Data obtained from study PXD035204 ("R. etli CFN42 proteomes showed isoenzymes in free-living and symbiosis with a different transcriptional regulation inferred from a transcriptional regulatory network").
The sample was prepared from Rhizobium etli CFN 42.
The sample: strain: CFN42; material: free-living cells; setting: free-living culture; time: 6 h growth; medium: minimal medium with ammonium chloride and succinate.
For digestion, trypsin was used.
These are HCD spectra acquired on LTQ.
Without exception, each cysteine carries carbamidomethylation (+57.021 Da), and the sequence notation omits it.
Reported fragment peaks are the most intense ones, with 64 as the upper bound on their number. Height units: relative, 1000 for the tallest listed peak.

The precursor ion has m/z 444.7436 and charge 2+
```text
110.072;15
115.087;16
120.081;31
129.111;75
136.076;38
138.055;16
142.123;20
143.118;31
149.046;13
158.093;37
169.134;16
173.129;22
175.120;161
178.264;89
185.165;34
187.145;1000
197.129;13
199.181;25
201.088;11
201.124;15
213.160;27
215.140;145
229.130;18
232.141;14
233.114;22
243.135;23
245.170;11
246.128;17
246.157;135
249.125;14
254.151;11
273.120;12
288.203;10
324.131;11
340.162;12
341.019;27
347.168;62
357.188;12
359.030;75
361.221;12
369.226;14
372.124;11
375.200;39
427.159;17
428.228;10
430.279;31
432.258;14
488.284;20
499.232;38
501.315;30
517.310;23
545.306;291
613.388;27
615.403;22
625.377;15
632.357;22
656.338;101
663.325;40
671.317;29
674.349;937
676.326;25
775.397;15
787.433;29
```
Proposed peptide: TIEGLEAR
Probability correct: 99%
Not ruled out: none
PTMs: none; Calculated monoisotopic mass: 887.4712 Da; Precursor mass error: +1.6 ppm; Explained intensity: 72%; Backbone bonds with an ion: 7 of 7; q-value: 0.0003; Protein: Hemagglutinin protein (RHE_CH00555, Q2KCR3); Precursor neutral mass: 887.473 Da; Order not shown by the fragments: none
Assigned peaks: y1-NH3 158.093, y1 175.120, a2 187.145, b2-H2O 197.129, internal EA 201.088, b2 215.140, y2-NH3 229.130, internal IE 243.135, y2 246.157, y3-H2O 357.188, y3 375.200, y4 488.284, y5 545.306, y6-H2O 656.338, y6 674.349, y7 787.433